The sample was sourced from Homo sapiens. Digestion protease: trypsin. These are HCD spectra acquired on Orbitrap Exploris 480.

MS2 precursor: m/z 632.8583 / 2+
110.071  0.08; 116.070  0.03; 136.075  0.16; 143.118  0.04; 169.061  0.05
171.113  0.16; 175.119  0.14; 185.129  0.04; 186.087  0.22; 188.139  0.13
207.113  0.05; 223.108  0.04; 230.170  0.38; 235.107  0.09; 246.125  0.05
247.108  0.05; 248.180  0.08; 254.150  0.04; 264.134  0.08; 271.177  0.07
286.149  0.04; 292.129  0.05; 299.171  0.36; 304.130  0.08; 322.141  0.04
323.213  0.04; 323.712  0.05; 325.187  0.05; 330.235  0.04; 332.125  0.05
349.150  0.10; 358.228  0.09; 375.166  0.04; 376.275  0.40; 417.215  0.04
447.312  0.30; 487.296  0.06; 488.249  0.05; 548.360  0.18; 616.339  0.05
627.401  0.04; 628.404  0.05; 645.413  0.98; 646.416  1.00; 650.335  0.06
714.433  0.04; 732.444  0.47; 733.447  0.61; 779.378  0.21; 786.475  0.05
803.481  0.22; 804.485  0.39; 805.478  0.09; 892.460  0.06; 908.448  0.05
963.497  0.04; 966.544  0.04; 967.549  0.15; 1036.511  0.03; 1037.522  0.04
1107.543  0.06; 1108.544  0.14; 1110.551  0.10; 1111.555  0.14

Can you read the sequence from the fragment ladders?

Taking the precursor at m/z 632.8583 with its charge of 2+, we get a neutral mass of 1263.702 Da.

y series read C-terminus first; origin at water plus a proton (19.018):
y1 376.275: +357.257 = K(+229.16)
y2 447.312: +71.037 = A
y3 548.360: +101.048 = T
y4 645.413: +97.053 = P
y5 732.444: +87.031 = S
y6 803.481: +71.037 = A
y7 966.544: +163.063 = Y
From the last y ion to the intact peptide (MH+): 298.17 = a gap of unknown composition

With a proton (1.007) as the starting point, the b ladder from the N-terminus reads:
b2 171.113: +170.106 = a gap consistent with A + V, or G + L/I
b3 299.171: +128.058 = Q

What the steps support is [170.106 Da]QYASPTAK(+229.16); they leave the rest open.

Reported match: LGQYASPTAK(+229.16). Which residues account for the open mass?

170.106 = LG (calculated 170.106)
The peptide's calculated mass is 1263.703 Da.

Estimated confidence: 0.99
Identified fragments:
* 376.28 = y1
* 447.31 = y2
* 548.36 = y3
* 645.41 = y4
* 732.44 = y5
* 803.48 = y6
* 966.54 = y7
* 171.11 = b2
* 299.17 = b3
* 627.40 = y4-H2O
* 714.43 = y5-H2O
* 143.12 = a2
* 271.18 = a3
* 304.13 = internal YAS-H2O
* 322.14 = internal YAS
* 349.15 = internal GQY
* 136.08 = imm Y
* 230.17 = tag ion